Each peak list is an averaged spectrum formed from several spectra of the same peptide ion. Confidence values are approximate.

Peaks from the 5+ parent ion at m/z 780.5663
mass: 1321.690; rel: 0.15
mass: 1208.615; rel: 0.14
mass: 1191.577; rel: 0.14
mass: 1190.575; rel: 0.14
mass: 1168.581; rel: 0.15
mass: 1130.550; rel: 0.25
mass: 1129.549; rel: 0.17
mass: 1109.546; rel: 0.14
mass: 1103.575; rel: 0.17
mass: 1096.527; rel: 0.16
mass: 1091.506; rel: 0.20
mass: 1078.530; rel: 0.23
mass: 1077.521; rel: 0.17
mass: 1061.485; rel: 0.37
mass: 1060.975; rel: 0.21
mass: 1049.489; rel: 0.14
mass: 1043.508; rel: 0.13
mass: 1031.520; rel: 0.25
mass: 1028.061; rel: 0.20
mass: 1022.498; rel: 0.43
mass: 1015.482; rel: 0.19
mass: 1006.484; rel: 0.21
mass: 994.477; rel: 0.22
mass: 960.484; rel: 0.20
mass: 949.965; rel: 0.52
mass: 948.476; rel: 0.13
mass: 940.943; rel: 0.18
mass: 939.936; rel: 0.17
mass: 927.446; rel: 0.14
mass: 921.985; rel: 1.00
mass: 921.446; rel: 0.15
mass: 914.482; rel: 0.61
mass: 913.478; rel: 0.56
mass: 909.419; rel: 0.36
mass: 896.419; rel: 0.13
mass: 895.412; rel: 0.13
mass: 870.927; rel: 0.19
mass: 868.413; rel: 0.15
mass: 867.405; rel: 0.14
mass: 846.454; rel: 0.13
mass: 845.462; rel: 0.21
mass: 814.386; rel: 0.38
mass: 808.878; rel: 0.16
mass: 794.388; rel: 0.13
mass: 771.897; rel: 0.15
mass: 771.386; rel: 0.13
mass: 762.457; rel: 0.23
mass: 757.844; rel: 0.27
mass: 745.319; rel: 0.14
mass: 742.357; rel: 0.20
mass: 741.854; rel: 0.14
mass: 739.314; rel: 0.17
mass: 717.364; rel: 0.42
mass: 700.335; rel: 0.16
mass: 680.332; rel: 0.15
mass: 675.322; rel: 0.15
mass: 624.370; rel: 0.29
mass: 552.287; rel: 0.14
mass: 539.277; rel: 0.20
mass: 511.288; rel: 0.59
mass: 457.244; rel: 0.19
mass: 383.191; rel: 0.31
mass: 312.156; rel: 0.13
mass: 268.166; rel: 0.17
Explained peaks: {"845.462": "y7", "960.484": "y8", "1031.520": "y9", "1168.581": "y10", "700.335": "y12++", "757.844": "y13++", "814.386": "y14++", "870.927": "y15++", "921.446": "y16++", "949.965": "y17++", "739.314": "b6", "867.405": "b7", "742.357": "b13++", "927.446": "b17++", "940.943": "y17-H2O++", "868.413": "b16-NH3++", "846.454": "y7 iso1"}
Interpretation: Q[Gln->pyro-Glu]QAQNWQPGHPLDPATTM[Oxidation]GTLIDC[Carbamidomethyl]AHADSVHSFIR, 90%
Elemental formula: C168H252N50O54S2
Bonds covered: 14 of 34
Protein: NADP/NAD-dependent aldehyde dehydrogenase PuuC (puuC, P23883)
Order not fixed by the main ion series: Q1-W6, P8-D13, P14-T17, C24-A25, S29-R35

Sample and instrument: The sample comes from Escherichia coli. These are HCD spectra.